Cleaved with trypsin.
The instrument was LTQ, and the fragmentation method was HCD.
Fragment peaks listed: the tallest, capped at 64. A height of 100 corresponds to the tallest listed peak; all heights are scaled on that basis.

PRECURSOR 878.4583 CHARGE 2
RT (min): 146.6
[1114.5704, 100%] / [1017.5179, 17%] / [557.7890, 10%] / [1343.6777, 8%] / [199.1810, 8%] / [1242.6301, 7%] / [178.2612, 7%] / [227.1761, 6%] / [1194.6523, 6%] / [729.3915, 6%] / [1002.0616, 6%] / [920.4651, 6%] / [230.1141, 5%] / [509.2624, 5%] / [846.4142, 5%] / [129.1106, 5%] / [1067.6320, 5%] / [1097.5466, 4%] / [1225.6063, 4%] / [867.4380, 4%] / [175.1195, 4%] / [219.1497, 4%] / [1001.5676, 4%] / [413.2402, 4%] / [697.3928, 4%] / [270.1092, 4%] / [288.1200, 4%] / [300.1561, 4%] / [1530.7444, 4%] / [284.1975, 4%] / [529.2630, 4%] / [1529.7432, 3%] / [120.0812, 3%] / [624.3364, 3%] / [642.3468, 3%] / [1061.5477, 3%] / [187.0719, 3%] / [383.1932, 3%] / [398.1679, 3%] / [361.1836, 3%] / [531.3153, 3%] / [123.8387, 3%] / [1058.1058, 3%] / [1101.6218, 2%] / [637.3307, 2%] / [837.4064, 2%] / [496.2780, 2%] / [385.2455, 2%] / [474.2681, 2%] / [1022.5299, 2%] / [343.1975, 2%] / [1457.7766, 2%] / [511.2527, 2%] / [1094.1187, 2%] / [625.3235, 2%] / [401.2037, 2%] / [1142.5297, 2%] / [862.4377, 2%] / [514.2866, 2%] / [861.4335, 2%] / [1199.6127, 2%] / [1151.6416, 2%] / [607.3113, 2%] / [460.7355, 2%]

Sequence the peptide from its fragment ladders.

Taking the precursor at m/z 878.4583 with its charge of 2+, we get a neutral mass of 1754.902 Da.

The y series goes from the C-terminus, and its starting value is water plus a proton (19.018):
y1 175.1195: +156.1017 = R
y(n) 361.1836: +186.0641 = possibly W, or A + D, or E + G (order not shown)
y(n) 474.2681: +113.0845 = L/I
y(n) 637.3307: +163.0626 = Y
y(n) 920.4651: +283.1344 = possibly P + W (order not shown)
y(n) 1017.5179: +97.0528 = P
y(n) 1114.5704: +97.0525 = P
y(n) 1242.6301: +128.0597 = Q
y(n) 1343.6777: +101.0476 = T
y(n) 1529.7432: +186.0655 = possibly W, or A + D, or E + G (order not shown)
From the last y ion to the intact peptide (MH+): 226.17 = perhaps L/I + L/I

The b series is read from the N-terminus and starts from a proton (1.007):
b2 227.1761: +226.1688 = perhaps L/I + L/I
b3 284.1975: +57.0214 = G
b4 413.2402: +129.0427 = E
b5 514.2866: +101.0464 = T
b6 642.3468: +128.0602 = Q

Putting the steps together: <226.1688>GETQPP<283.1344>YL<186.0641>R. This is not a full sequence. Each L may be isoleucine.

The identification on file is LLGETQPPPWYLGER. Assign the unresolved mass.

Gap 226.1688 -> LL (226.168)
Gap 283.1344 -> PW (283.132)
Gap 186.0641 -> GE (186.064)
Its calculated mass is 1754.899 Da, and the precursor gives 1754.902.

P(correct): 0.99
Fragment annotation:
  175.1195 y1+
  361.1836 y3+
  474.2681 y4+
  637.3307 y5+
  920.4651 y7+
  460.7355 y7++
  1017.5179 y8+
  509.2624 y8++
  1114.5704 y9+
  557.7890 y9++
  1242.6301 y10+
  1343.6777 y11+
  1529.7432 y13+
  227.1761 b2+
  284.1975 b3+
  413.2402 b4+
  514.2866 b5+
  642.3468 b6+
  1097.5466 y9-NH3+
  1225.6063 y10-NH3+
  496.2780 b5-H2O+
  624.3364 b6-H2O+
  625.3235 b6-NH3+
  199.1810 a2+
  385.2455 a4+
  187.0719 int. GE
  230.1141 int. TQ
  270.1092 int. GET-H2O
  288.1200 int. GET
  300.1561 int. LGE
  401.2037 int. LGET
  1530.7444 y13+ isotope